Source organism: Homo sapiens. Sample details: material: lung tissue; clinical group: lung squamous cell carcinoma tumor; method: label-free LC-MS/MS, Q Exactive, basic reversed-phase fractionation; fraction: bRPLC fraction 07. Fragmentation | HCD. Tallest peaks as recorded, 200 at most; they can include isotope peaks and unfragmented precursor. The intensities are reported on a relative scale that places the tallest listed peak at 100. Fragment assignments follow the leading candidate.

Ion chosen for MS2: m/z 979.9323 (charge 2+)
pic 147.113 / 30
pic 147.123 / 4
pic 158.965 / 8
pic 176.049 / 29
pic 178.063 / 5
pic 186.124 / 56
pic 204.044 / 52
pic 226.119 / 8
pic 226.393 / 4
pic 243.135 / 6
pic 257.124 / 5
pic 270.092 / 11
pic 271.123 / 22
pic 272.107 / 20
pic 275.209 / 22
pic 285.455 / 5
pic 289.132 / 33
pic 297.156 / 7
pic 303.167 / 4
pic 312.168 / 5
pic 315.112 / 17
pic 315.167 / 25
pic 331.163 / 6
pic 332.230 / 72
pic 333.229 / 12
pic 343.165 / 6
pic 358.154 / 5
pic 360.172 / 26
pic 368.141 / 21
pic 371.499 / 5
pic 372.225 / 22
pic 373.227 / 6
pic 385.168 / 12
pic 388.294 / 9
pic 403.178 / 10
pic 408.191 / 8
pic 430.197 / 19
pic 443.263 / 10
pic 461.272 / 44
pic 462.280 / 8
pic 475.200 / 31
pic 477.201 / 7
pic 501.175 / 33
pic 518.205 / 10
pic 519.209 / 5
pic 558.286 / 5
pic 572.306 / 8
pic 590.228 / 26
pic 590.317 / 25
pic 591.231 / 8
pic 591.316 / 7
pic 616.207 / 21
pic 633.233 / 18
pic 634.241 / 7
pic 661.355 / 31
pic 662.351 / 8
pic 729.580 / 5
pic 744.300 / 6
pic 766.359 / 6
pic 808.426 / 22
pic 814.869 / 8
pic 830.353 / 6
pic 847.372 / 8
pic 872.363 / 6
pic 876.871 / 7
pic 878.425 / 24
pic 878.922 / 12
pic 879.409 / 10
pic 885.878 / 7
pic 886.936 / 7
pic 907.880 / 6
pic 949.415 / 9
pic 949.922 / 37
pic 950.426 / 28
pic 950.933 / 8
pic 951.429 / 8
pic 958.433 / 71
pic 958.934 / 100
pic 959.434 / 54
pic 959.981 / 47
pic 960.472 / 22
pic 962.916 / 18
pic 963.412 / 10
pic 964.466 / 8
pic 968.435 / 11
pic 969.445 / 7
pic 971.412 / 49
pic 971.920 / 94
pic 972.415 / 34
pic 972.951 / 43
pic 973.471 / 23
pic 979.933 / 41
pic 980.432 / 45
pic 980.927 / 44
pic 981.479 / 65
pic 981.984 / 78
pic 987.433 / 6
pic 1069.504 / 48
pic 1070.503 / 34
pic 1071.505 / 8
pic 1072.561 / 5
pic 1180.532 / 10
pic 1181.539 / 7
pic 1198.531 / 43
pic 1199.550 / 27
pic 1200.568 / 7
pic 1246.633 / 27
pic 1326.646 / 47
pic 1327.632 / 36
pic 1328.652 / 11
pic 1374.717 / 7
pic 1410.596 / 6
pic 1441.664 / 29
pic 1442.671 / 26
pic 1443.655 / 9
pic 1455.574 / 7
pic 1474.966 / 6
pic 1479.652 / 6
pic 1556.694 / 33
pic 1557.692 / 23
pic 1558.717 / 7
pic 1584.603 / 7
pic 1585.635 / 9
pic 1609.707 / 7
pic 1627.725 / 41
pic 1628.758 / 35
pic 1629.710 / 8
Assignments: {"147.113": "y1 +K", "275.209": "y2 +K", "332.230": "y3 +G", "461.272": "y4 +E", "590.317": "y5 +E", "661.355": "y6 +A", "808.426": "y7 +F", "1069.504": "y9 +TC(cam)", "1198.531": "y10 +E", "1326.646": "y11 +K", "1441.664": "y12 +D", "1556.694": "y13 +D", "1627.725": "y14 +A", "878.425": "y15(2+) +K", "204.044": "b1 +(carb)-C(cam)", "403.178": "b3 +KA", "518.205": "b4 +D", "633.233": "b5 +D", "443.263": "y4-H2O", "572.306": "y5-H2O", "1180.532": "y10-H2O", "1609.707": "y14-H2O", "315.112": "b2-NH3", "385.168": "b3-H2O", "501.175": "b4-NH3", "616.207": "b5-NH3", "744.300": "b6-NH3", "872.363": "b7-H2O", "176.049": "a1", "971.412": "parent-NH3(2+)", "979.933": "parent(2+)", "186.124": "int GK", "315.167": "int KAD", "430.197": "int KADD", "477.201": "int FAEE", "519.209": "b4 M+1", "591.316": "y5 M+1", "634.241": "b5 M+1", "878.922": "y15(2+) M+1", "971.920": "parent-NH3(2+) M+1", "972.415": "parent-NH3(2+) M+2", "980.432": "parent(2+) M+1", "980.927": "parent(2+) M+2", "1070.503": "y9 M+1", "1071.505": "y9 M+2", "1181.539": "y10-H2O M+1", "1442.671": "y12 M+1", "1557.692": "y13 M+1"}
Putative peptide: (carb)-C(cam)KADDKETC(cam)FAEEGKK
Confidence: very high
Calculated monoisotopic mass: 1957.8510 Da; Share of listed intensity explained: 50%; Protein: Albumin (ALB, P02768); Taxon: Homo sapiens